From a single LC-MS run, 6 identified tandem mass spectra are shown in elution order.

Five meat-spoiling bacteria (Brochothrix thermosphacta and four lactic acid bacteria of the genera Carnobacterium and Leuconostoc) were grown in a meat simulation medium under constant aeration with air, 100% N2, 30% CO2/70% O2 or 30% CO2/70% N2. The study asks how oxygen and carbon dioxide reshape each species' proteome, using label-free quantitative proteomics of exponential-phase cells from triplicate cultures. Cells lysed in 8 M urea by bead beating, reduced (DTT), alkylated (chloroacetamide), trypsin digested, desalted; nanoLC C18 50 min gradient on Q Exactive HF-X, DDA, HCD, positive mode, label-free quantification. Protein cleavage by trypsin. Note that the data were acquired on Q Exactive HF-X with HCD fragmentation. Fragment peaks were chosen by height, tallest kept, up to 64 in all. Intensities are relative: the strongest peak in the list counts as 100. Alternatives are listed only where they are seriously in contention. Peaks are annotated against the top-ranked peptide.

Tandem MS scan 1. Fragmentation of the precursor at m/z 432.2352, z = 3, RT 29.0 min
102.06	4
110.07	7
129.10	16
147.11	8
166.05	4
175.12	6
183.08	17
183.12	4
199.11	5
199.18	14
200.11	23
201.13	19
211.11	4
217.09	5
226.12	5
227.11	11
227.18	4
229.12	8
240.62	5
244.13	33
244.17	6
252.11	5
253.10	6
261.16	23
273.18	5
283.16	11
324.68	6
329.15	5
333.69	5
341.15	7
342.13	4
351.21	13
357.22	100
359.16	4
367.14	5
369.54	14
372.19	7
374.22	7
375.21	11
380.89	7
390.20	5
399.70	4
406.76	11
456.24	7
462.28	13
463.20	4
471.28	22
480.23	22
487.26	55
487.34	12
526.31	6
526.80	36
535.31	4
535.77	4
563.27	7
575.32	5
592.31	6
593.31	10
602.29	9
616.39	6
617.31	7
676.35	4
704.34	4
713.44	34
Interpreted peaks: 175.12 y1+, 374.22 y3+, 617.31 y6+, 704.34 y7+
Best hit: KVYSLSGGEAQR
How sure: high
Modified residues: none
Residues the ladder does not order: K1-L5, G7-E9, A10-Q11

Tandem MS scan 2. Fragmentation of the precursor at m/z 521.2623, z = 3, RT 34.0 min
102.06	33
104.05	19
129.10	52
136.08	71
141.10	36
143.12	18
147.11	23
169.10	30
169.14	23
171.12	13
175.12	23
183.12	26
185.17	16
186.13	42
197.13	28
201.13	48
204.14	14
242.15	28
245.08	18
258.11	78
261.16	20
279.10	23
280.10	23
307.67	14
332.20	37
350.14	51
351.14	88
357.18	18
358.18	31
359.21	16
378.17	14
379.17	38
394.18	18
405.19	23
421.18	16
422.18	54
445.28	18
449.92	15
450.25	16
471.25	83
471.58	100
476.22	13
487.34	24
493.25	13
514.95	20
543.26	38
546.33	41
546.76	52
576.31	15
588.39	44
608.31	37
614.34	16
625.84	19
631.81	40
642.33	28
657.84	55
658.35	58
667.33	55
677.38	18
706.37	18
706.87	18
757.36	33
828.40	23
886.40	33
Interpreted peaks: 175.12 y1+, 546.76 y9++, 631.81 y11++, 667.33 y12++, 357.18 b4+, 102.06 a1+, 201.13 a2+
Best hit: EVAGISEVRDESDR
How sure: high
Modified residues: none
Residues the ladder does not order: E1-V2, S6-D13

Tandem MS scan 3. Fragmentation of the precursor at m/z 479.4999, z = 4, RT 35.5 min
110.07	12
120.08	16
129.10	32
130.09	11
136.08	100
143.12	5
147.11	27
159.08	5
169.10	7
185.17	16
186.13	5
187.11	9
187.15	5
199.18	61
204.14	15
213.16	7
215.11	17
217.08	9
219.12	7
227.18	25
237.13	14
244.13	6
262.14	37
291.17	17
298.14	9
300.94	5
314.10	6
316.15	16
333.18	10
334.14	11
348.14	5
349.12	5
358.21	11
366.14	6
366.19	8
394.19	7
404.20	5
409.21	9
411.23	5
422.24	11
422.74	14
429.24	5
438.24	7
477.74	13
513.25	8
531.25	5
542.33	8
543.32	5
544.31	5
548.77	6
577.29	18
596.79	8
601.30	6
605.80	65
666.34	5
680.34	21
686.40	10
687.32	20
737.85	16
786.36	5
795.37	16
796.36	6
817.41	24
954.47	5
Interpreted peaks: 147.11 y1+, 204.14 y2+, 291.17 y3+, 438.24 y4+, 680.34 y8+, 817.41 y9+, 409.21 y9++, 954.47 y10+, 477.74 y10++, 513.25 y11++, 548.77 y12++, 577.29 y13++, 605.80 y14++, 404.20 y14+++, 737.85 y16++, 795.37 y17++, 601.30 y19+++, 227.18 b2+, 542.33 b5+, 129.10 y1-H2O+, 130.09 y1-NH3+, 186.13 y2-H2O+, 187.11 y2-NH3+, 596.79 y14-H2O++, 786.36 y17-H2O++, 666.34 b14-H2O++, 199.18 a2+, 185.17 int. IV-CO, 213.16 int. IV, 215.11 int. VD, 217.08 int. DT, 219.12 int. AF, 298.14 int. VDT-H2O, 316.15 int. VDT, 429.24 int. IVDT, 110.07 imm(H), 120.08 imm(F), 136.08 imm(Y)
Best hit: IIVDTYGGAAHHGGGAFSGK
How sure: very high
Modified residues: none
Residues the ladder does not order: G13-A16

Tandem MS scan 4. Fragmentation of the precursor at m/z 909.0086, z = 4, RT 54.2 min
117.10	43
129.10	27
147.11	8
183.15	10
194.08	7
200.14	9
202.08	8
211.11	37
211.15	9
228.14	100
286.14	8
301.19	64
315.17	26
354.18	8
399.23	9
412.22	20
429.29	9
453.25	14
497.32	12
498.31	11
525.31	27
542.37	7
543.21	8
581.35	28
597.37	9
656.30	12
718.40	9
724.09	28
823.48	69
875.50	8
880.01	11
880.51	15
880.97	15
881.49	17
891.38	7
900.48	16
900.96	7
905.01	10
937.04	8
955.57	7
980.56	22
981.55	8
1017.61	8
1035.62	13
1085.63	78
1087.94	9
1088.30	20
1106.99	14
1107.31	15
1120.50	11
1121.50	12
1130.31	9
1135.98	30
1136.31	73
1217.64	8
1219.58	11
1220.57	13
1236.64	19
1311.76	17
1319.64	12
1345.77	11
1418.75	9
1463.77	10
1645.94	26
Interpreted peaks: 147.11 y1+, 301.19 y3+, 429.29 y4+, 542.37 y5+, 1035.62 y9+, 1645.94 y15+, 823.48 y15++, 880.01 y16++, 937.04 y17++, 980.56 y18++, 1085.63 y20++, 724.09 y20+++, 1311.76 y25++, 1087.94 y31+++, 228.14 b2+, 315.17 b3+, 1463.77 b15+, 880.97 b18++, 129.10 y1-H2O+, 1017.61 y9-H2O+, 211.11 b2-NH3+, 354.18 b4-H2O+, 200.14 a2+, 183.15 int. LP-CO, 202.08 int. SN, 211.15 int. LP, 412.22 int. PLSN, 453.25 int. PGNAL, 880.51 y16++ iso1
Best hit: VQSGPDADIKPGNALPLSNIPEGTLIHNIELKPGK
How sure: high
Modified residues: none
Organism: Leuconostoc gelidum
Residues the ladder does not order: V1-Q2, P5-K10, P11-L15, P16-L17, P21-I26, H27-E30, P33-G34
Another precursor seems to contribute: GLDIVVVTTAQNDEEGR, 2+, precursor 908.47. Ions: 286.14 b3+, 597.37 b6+, 1120.50 y10+, 1219.58 y11+

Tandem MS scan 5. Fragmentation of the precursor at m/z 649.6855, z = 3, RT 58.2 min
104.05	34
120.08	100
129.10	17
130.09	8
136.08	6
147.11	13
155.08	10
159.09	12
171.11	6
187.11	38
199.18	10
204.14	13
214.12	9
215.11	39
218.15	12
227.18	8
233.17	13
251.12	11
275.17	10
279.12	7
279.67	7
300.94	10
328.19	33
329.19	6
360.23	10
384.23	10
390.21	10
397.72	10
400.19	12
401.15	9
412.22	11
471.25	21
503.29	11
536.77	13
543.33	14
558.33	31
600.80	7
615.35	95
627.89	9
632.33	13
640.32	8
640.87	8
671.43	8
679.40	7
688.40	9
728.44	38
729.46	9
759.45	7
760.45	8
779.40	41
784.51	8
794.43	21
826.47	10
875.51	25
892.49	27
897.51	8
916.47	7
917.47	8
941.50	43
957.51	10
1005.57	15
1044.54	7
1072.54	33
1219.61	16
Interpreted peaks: 147.11 y1+, 204.14 y2+, 360.23 y4+, 558.33 y6+, 279.67 y6++, 615.35 y7+, 728.44 y8+, 875.51 y9+, 794.43 b8+, 397.72 b8++, 941.50 b9+, 471.25 b9++, 1072.54 b10+, 536.77 b10++, 1219.61 b11+, 129.10 y1-H2O+, 130.09 y1-NH3+, 187.11 y2-NH3+, 632.33 y13-H2O++, 1044.54 a10+, 155.08 int. GP, 171.11 int. IG, 214.12 int. GVG, 251.12 int. FM-CO, 279.12 int. FM, 412.22 int. PTGVG, 104.05 imm(M), 120.08 imm(F)
Best hit: DPSRPIGAFMFLGPTGVGK
How sure: very high
Modified residues: none
Residues the ladder does not order: D1-A8, P14-T15, G16-V17

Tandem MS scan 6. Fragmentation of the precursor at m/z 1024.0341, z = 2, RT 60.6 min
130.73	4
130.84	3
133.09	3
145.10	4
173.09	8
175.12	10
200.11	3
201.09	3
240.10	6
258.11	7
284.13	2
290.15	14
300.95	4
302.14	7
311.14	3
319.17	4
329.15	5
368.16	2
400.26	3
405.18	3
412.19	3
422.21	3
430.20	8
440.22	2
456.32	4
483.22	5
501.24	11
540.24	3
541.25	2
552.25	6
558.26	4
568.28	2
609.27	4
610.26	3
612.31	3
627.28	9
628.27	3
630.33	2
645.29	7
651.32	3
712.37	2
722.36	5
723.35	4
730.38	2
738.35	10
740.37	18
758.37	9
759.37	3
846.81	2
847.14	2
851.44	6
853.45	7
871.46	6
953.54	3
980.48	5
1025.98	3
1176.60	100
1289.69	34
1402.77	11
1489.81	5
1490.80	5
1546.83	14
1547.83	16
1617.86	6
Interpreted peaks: 175.12 y1+, 290.15 y2+, 405.18 y3+, 552.25 y4+, 651.32 y5+, 738.35 y6+, 851.44 y7+, 980.48 y8+, 1176.60 y10+, 1289.69 y11+, 1402.77 y12+, 1489.81 y13+, 1546.83 y14+, 1617.86 y15+, 173.09 b2+, 302.14 b3+, 430.20 b4+, 501.24 b5+, 558.26 b6+, 645.29 b7+, 758.37 b8+, 871.46 b9+, 284.13 b3-H2O+, 412.19 b4-H2O+, 483.22 b5-H2O+, 540.24 b6-H2O+, 627.28 b7-H2O+, 740.37 b8-H2O+, 853.45 b9-H2O+, 145.10 a2+, 730.38 a8+, 200.11 int. QA, 201.09 int. AE, 311.14 int. AEQ-H2O, 329.15 int. AEQ, 1490.80 y13+ iso1, 1547.83 y14+ iso1
Best hit: TAEQAGSIIPVEISVFDDR
How sure: very high
Modified residues: none
Residues the ladder does not order: T1-A2, P10-V11